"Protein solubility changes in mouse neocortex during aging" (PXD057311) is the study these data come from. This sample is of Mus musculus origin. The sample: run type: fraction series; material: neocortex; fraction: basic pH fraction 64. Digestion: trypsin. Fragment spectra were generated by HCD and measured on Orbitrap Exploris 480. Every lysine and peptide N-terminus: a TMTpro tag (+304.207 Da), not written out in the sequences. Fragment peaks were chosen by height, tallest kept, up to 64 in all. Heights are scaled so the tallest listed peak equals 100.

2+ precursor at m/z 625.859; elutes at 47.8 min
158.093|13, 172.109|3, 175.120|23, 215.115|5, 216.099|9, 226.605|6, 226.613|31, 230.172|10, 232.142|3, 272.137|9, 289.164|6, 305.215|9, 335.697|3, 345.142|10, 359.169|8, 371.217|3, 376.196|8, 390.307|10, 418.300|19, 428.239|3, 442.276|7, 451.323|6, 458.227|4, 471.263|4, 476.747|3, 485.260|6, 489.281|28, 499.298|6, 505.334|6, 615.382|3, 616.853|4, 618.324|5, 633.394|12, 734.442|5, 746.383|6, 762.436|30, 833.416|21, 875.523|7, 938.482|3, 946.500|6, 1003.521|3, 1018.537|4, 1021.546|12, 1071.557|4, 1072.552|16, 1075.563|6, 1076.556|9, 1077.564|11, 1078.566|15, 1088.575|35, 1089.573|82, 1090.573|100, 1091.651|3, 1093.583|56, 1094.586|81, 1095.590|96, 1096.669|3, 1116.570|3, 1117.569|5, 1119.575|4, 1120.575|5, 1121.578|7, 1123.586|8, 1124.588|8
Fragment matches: 158.093 is y(1)-NH3 | 175.120 is y(1) | 215.115 is y(2)-NH3 | 232.142 is y(2) | 272.137 is y(3)-NH3 | 289.164 is y(3) | 305.215 is tag ion | 345.142 is internal SQE | 359.169 is y(4)-NH3 | 376.196 is y(4) | 390.307 is a(1) | 418.300 is b(1) | 458.227 is internal SQEL | 489.281 is y(5) | 505.334 is b(2) | 615.382 is b(3)-H2O | 616.853 is parent-H2O++ | 618.324 is y(6) | 633.394 is b(3) | 734.442 is a(4) | 746.383 is y(7) | 762.436 is b(4) | 833.416 is y(8) | 875.523 is b(5)
Best candidate: LSQELSGGR
How sure: confident, 99%
Other contenders: none found
Mods: only the fixed ones | Monoisotopic mass: 1249.6951 Da | Share of listed intensity explained: 27% | Bond coverage: 8 of 8 | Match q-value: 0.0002 | Organism: Mus musculus